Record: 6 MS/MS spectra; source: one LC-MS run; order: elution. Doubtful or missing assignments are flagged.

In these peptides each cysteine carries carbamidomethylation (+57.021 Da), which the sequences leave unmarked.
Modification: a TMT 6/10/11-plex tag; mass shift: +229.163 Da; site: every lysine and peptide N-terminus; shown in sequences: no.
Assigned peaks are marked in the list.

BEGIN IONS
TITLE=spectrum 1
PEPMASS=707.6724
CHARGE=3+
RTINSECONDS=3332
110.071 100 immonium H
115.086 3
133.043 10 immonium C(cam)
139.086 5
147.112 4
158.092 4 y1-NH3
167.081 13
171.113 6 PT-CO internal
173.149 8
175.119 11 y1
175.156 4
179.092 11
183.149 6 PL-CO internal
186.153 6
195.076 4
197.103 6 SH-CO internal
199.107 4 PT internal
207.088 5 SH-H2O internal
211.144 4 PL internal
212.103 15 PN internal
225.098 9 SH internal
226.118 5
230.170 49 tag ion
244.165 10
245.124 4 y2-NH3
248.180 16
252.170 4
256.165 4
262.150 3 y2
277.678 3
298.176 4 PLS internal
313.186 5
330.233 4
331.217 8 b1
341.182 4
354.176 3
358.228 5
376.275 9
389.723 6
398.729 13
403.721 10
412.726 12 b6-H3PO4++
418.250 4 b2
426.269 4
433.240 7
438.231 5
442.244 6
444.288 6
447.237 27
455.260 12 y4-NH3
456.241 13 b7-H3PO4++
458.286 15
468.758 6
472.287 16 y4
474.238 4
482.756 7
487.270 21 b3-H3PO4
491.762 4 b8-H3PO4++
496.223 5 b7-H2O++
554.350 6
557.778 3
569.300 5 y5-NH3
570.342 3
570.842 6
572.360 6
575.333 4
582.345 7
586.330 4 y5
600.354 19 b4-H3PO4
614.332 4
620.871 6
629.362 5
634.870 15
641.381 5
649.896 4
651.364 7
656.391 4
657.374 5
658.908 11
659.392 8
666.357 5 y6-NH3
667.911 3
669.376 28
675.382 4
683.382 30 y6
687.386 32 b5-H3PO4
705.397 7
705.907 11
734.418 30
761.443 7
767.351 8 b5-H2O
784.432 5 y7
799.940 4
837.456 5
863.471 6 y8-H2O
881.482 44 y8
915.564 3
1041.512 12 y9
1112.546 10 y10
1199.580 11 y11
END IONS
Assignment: TSS[Phospho]LSHSACPTPNPLSR
Est. probability: 0.85
Other possibilities: TSSLS[Phospho]HSACPTPNPLSR (prob. 0.10); TS[Phospho]SLSHSACPTPNPLSR (prob. 0.05)
The peaks do not settle the modification site.
Mass error: +1.4 ppm
Matched intensity: 54%

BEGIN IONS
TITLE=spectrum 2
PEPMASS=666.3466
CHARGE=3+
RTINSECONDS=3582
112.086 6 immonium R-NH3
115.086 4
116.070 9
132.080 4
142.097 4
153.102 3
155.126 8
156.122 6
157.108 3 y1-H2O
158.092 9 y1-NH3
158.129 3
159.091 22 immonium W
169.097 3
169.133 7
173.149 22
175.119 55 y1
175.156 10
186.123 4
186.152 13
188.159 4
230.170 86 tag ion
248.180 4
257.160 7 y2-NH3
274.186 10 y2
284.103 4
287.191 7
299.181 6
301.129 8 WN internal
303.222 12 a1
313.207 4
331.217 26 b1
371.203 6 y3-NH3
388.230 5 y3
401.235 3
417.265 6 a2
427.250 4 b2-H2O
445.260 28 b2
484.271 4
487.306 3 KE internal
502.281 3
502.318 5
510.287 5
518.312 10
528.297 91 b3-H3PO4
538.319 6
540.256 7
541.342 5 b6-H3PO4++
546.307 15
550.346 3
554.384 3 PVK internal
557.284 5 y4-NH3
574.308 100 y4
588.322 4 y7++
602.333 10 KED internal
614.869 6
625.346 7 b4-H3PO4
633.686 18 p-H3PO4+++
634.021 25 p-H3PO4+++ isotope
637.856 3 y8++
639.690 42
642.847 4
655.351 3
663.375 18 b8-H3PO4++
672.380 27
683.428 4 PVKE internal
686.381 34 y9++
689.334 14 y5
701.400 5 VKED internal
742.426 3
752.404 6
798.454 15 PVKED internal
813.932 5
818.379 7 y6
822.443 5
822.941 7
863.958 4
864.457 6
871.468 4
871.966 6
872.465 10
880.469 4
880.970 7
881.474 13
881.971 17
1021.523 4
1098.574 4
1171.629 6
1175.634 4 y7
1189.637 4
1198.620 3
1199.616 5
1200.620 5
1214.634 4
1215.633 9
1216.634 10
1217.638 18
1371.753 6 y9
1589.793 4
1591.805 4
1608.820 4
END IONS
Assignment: TNT[Phospho]PVKEDWNVR
Est. probability: 0.99
Mass error: -0.3 ppm
Matched intensity: 60%

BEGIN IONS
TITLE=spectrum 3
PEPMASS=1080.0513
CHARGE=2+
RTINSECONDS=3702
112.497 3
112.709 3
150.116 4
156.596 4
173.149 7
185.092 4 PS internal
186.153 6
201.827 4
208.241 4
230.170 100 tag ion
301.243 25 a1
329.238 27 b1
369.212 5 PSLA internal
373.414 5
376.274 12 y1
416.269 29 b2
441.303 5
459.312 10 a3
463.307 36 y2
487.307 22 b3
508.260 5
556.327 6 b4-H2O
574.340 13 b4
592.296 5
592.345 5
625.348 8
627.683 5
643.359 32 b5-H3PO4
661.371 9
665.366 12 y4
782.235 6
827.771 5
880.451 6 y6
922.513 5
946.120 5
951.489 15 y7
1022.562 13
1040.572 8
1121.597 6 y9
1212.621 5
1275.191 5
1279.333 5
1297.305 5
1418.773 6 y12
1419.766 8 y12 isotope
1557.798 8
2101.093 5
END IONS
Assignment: VSASS[Phospho]PSLAVASQSDSK
Est. probability: 0.65
Other possibilities: VSASSPS[Phospho]LAVASQSDSK (prob. 0.30)
The peaks do not settle the modification site.

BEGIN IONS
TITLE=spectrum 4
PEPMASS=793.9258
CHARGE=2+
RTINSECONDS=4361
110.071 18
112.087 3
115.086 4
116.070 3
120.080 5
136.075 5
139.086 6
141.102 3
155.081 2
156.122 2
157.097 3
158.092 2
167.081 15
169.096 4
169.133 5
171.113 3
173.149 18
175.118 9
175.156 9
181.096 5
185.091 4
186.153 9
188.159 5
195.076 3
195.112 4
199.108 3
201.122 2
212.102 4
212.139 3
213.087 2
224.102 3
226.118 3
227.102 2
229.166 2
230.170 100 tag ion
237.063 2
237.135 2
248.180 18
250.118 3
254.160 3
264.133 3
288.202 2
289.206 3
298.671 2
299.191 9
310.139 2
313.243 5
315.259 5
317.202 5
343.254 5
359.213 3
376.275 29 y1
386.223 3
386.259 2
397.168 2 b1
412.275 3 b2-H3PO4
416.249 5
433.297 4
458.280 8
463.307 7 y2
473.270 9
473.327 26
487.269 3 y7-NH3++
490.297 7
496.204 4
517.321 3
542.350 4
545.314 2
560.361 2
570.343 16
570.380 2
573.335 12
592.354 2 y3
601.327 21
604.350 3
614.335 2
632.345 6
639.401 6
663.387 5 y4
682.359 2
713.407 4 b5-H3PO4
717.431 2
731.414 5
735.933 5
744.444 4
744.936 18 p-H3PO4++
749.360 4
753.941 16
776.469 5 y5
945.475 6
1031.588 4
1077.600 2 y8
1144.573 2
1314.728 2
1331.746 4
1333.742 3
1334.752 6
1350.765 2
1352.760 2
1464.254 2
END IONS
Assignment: S[Phospho]ISVDLAESK
Est. probability: 0.85
Mass error: +0.0 ppm
Matched intensity: 28%

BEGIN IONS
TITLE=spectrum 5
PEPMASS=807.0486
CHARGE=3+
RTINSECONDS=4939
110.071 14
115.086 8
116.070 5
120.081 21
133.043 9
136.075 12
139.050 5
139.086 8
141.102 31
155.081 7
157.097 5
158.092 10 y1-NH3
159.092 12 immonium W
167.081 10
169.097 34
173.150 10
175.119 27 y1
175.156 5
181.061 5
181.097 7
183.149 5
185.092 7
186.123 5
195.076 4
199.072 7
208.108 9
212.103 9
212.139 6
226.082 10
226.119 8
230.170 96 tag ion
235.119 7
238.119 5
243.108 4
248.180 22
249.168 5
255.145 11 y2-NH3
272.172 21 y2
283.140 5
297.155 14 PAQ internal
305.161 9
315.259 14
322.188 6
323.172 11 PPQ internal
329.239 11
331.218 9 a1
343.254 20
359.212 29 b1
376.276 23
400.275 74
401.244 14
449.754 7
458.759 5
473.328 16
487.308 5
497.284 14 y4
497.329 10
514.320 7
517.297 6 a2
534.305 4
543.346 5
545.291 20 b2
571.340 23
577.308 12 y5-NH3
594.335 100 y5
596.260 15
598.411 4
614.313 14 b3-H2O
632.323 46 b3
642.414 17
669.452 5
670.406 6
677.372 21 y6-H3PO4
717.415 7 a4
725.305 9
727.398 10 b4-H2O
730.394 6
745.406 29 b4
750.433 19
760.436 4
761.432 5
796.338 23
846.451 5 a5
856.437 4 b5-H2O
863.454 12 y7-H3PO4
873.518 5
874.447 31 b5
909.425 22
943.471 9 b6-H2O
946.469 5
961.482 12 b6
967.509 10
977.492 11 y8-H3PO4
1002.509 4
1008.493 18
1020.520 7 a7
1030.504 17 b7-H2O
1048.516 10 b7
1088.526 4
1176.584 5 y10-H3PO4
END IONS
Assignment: EWSLESSPAQNWT[Phospho]PPQPR
Est. probability: 0.99
Mass error: +1.3 ppm
Matched intensity: 46%

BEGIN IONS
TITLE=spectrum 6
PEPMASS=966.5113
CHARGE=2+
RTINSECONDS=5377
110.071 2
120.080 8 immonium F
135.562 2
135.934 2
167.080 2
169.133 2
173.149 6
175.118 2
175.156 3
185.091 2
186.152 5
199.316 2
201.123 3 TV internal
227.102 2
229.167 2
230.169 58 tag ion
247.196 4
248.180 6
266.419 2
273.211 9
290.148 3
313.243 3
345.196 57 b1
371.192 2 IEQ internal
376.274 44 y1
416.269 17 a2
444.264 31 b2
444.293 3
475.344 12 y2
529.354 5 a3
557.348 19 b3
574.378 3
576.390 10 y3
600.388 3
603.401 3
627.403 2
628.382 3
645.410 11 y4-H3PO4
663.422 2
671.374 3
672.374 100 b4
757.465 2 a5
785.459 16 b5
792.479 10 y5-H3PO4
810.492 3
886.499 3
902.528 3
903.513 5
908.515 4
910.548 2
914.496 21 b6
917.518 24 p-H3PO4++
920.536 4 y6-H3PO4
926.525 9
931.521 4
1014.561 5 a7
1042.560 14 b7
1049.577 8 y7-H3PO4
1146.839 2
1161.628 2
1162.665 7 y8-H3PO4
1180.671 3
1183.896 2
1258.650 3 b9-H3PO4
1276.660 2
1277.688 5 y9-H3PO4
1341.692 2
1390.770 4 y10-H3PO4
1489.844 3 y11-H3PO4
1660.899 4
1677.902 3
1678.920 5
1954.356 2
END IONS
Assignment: DVLDIEQFS[Phospho]TVK
Est. probability: 0.95
Mass error: +1.1 ppm
Matched intensity: 78%

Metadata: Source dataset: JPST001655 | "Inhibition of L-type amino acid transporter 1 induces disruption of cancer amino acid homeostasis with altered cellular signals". The sample is from Homo sapiens. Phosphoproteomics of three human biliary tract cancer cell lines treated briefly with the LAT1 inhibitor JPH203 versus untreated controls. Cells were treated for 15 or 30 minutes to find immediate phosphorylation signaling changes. Recorded for this sample: material: biliary tract cancer cells; strain: KKU-100; time: 15 min; extract: Fe(III)-IMAC phosphopeptide enrichment. The protease here was trypsin. Spectra were acquired on Q Exactive.